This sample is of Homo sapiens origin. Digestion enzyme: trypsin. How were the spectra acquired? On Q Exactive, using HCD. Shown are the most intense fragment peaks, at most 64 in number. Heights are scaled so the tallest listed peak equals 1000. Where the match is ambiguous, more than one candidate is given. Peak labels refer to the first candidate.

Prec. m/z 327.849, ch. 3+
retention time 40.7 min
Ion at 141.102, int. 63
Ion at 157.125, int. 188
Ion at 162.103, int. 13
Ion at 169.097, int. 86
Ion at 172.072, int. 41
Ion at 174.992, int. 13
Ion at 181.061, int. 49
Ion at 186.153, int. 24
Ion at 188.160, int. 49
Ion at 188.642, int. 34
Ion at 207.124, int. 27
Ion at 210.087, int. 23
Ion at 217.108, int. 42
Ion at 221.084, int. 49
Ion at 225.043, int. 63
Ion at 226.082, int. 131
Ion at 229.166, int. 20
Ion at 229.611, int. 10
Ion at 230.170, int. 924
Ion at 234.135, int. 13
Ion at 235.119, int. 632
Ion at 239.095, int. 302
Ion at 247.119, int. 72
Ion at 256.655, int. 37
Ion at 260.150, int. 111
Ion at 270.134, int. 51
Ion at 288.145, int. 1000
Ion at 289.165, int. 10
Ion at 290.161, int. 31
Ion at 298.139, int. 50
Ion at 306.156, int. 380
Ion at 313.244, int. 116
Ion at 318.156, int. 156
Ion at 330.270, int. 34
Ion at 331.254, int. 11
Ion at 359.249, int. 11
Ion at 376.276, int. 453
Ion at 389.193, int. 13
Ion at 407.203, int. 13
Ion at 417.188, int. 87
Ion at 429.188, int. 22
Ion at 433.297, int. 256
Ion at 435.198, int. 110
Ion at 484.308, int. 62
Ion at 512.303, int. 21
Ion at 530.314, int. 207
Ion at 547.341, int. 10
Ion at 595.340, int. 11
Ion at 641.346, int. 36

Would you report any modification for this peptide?
Yes, report a TMT 6/10/11-plex tag on K7.

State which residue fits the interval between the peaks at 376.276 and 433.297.
The gap equals 57.021 and corresponds to glycine (G), which has a residue mass of 57.021.

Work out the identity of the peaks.
mz,ion
141.10,internal-PA-CO
169.10,internal-PA
172.07,internal-NG
188.64,y1^2
207.12,a2
217.11,b2-H2O
230.17,whole tag
235.12,b2
288.15,b3-H2O
298.14,internal-PAE
306.16,b3
359.25,y1-NH3
376.28,y1
407.20,a4
417.19,b4-H2O
433.30,y2
435.20,b4
530.31,y3-NH3
547.34,y3

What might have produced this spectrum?
HPAENGK[TMT6plex]
Reliability: 95%

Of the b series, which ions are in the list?
b2, b3 and b4.

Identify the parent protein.
Beta-2-microglobulin (B2M, P61769), residues 33 to 39.

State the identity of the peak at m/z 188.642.
Ion: y1^2. m/z: 188.642. Corresponds to the last residue (K), charge 2+.